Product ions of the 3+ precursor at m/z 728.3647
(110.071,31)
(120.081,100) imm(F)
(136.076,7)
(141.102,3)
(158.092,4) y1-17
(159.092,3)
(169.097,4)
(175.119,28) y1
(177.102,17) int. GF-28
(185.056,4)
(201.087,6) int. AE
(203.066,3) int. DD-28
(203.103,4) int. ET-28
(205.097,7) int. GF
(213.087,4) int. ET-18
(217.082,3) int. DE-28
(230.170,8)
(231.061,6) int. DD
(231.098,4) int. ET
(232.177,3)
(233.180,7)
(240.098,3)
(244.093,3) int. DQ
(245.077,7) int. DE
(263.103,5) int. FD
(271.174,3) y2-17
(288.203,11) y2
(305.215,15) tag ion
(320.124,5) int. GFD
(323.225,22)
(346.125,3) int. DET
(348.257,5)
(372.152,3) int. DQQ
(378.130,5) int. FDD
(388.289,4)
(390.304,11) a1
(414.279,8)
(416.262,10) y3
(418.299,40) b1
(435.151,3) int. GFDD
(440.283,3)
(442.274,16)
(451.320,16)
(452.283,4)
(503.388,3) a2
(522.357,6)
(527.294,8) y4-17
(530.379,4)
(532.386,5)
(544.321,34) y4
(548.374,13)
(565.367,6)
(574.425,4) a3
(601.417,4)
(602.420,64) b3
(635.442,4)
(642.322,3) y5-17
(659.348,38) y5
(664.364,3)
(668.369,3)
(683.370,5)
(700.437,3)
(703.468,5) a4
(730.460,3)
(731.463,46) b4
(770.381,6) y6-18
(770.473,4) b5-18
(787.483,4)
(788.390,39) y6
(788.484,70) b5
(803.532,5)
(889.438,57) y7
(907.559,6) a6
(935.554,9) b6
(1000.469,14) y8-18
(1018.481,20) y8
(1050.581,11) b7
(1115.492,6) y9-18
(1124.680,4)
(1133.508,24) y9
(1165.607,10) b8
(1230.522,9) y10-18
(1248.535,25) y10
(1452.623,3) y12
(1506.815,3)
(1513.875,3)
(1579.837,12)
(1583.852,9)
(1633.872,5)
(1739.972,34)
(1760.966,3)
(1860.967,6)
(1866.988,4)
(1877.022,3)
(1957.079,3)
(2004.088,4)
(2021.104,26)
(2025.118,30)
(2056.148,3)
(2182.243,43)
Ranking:
1. [TMTpro]-LLAEGFDDETEDQQLR: almost certain, 99%
Chemical formula: C87[13C]7H148N22[15N]2O35; Monoisotopic mass: 2182.0714 Da; Intensity explained: 67%

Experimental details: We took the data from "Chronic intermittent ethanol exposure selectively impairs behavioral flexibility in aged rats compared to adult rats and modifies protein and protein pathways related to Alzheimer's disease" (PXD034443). organism=Rattus norvegicus. The sample: material: hippocampus; time: aged (70 weeks old at start); tmt mix: ethanol gavage and water gavage rats; fraction: 12. Protease used: trypsin. Acquisition was done on Q Exactive HF.